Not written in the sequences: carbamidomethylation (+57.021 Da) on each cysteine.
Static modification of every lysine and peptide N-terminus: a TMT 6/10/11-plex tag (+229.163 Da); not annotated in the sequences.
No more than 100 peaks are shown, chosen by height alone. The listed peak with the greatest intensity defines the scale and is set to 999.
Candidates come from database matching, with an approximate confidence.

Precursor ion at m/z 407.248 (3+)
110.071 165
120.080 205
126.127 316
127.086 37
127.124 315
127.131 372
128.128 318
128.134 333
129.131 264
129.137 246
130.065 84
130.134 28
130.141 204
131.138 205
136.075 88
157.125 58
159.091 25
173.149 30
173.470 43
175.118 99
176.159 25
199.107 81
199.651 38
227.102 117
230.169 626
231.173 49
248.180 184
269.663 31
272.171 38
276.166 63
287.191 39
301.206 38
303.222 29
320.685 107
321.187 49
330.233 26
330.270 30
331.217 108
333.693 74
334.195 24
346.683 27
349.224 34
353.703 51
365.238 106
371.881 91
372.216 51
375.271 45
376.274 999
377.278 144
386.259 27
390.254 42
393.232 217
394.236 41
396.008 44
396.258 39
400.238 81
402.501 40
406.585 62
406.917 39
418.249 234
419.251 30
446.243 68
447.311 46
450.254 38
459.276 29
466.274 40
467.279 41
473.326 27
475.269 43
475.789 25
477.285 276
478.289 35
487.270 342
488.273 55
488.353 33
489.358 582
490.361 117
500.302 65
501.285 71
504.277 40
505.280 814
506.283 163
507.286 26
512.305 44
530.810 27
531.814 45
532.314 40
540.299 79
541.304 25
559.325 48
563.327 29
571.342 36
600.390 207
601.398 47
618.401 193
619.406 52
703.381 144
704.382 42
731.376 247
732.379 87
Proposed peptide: TSSPELK
Match confidence: 98%
Formula: C48[13C]8H96N10[15N]2O17
Calculated monoisotopic mass: 1218.7225 Da
Explained intensity: 73%
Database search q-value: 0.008
From protein: Uncharacterized protein (CTHT_0069900, G0SHG1)
Protein positions: 51-57
Protein's organism: Chaetomium thermophilum
Order not shown by the fragments: none
Peak assignments: 376.27 [y1] | 505.28 [b3] | 230.17 [intact tag] | 489.36 [y2] | 127.13 [tag reporter] | 487.27 [b3-H2O] | 128.13 [tag reporter] | 128.13 [tag reporter] | 126.13 [tag reporter] | 127.12 [tag reporter] | 477.29 [a3] | 129.13 [tag reporter] | 731.38 [b5] | 129.14 [tag reporter] | 418.25 [b2] | 393.23 [y5-NH3++] | 600.39 [y3-H2O] | 131.14 [tag reporter] | 130.14 [tag reporter] | 618.40 [y3] | 506.28 [b3 isotope] | 377.28 [y1 isotope] | 703.38 [a5] | 227.10 [internal PE] | 490.36 [y2 isotope] | 331.22 [b1] | 732.38 [b5 isotope] | 400.24 [b2-H2O] | 199.11 [internal PE-CO] | 488.27 [b3-H2O isotope] | 619.41 [y3 isotope] | 231.17 [intact tag isotope] | 601.40 [y3-H2O isotope] | 704.38 [a5 isotope] | 390.25 [a2] | 478.29 [a3 isotope] | 349.22 [y4-H2O++] | 419.25 [b2 isotope] | 303.22 [a1] | 130.13 [tag reporter] | 507.29 [b3 2nd isotope]

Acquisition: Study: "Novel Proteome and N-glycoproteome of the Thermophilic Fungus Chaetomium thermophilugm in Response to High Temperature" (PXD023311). Sampled organism(s): Thermochaetoides thermophila. Sample details: strain: CGMCC 3.17990; material: mycelium; medium: CCM medium; time: 3 days growth; temperature: 30, 50 and 55 °C mixed in one TMT set; fraction: 17. The digesting enzyme was trypsin. Fragmentation by HCD; spectra measured on Q Exactive Plus.